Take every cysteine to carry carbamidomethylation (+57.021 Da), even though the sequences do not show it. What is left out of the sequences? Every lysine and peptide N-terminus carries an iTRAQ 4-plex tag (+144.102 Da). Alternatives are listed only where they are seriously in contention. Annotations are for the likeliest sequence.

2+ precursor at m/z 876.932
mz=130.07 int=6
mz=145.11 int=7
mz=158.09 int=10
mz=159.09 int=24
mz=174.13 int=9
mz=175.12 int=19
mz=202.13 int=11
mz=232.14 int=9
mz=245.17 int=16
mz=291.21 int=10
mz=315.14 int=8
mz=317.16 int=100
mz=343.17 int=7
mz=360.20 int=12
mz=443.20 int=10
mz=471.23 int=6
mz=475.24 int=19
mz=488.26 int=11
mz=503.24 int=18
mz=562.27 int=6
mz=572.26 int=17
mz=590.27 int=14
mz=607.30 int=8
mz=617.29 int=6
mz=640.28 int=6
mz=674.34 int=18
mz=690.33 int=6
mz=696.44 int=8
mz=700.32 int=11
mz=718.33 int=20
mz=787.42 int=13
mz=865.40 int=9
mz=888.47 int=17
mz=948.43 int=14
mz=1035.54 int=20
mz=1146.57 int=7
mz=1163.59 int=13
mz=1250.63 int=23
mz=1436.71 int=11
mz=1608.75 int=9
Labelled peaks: y1 +R = 175.12 | y2 +G = 232.14 | y3 +Q = 360.20 | y4 +Q = 488.26 | y5 +W = 674.34 | y6 +L = 787.42 | y7 +T = 888.47 | y8 +F = 1035.54 | y9 +Q = 1163.59 | y10 +S = 1250.63 | y11 +W = 1436.71 | b1 +G = 202.13 | b2 +D = 317.16 | b3 +W = 503.24 | b4 +S = 590.27 | b5 +Q = 718.33 | b6 +F = 865.40 | y1-17 = 158.09 | y3-17 = 343.17 | y4-17 = 471.23 | y9-17 = 1146.57 | b4-18 = 572.26 | b5-18 = 700.32 | b7-18 = 948.43 | a1 = 174.13 | a3 = 475.24 | a4 = 562.27 | a5 = 690.33 | int(WQ) = 315.14 | int(WQQ) = 443.20 | imm. W = 159.09 | tag ion = 145.11
Candidates, best first:
1. GDWSQFTLWQQGR | 0.99
Mods: only the fixed ones; Explained intensity: 88%; Backbone bonds with an ion: 12 of 12; Protein: Aspartyl/asparaginyl beta-hydroxylase (Asph, Q8BSY0); Residues: 606-618

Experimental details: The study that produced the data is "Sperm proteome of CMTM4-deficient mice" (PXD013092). The analysed material came from Mus musculus. Sample details: material: sperm; itraq mix: Cmtm4 knockout and wild type. Peptides were generated by digestion with trypsin. Run on Q Exactive.